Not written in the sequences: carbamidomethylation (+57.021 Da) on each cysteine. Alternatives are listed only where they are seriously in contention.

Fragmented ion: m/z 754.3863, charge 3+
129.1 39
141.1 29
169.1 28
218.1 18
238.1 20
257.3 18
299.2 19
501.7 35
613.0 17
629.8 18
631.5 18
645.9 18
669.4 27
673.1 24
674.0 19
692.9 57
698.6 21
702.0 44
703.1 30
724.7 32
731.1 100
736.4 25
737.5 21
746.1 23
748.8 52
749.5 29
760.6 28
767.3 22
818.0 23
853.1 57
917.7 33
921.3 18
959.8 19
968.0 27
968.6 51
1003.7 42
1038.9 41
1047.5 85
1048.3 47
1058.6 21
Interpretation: APSATEATKSNSDLKEWQVAK
Est. probability: 99%
Other candidates: -
Modifications: none
Formula: C97H157N27O35
Calculated mass: 2260.1335 Da
Precursor mass error: +1.6 ppm
Matched intensity: 55%
Backbone bonds with an ion: 10 of 20
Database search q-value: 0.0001
Order taken from the database: A7-T8, K9-K15, W17-V19, A20-K21
Fragment annotation:
129.1 39 y1-H2O
141.1 29 a2
169.1 28 b2
218.1 18 y2
238.1 20 b3-H2O
257.3 18 ?
299.2 19 y3-H2O or a4
501.7 35 b15^3 or y8^2
613.0 17 ?
629.8 18 ?
631.5 18 y5
645.9 18 y17^3
669.4 27 y18^3
673.1 24 ?
674.0 19 ?
692.9 57 ?
698.6 21 y19^3
702.0 44 ?
703.1 30 ?
724.7 32 ?
731.1 100 y20^3
736.4 25 ?
737.5 21 ?
746.1 23 ?
748.8 52 precursor-H2O^3
749.5 29 ?
760.6 28 y6
767.3 22 y13^2
818.0 23 ?
853.1 57 y15^2
917.7 33 y16^2
921.3 18 ?
959.8 19 ?
968.0 27 y17^2
968.6 51 ?
1003.7 42 y18^2
1038.9 41 ?
1047.5 85 y19^2
1048.3 47 ?
1058.6 21 ?

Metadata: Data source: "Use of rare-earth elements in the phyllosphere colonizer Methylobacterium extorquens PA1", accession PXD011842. In terms of species, the sample is from Methylorubrum extorquens PA1. Enzyme used for proteolysis: trypsin. Which instrument and fragmentation? Orbitrap Fusion and HCD. The fragment scans are low resolution (about ±0.5 m/z).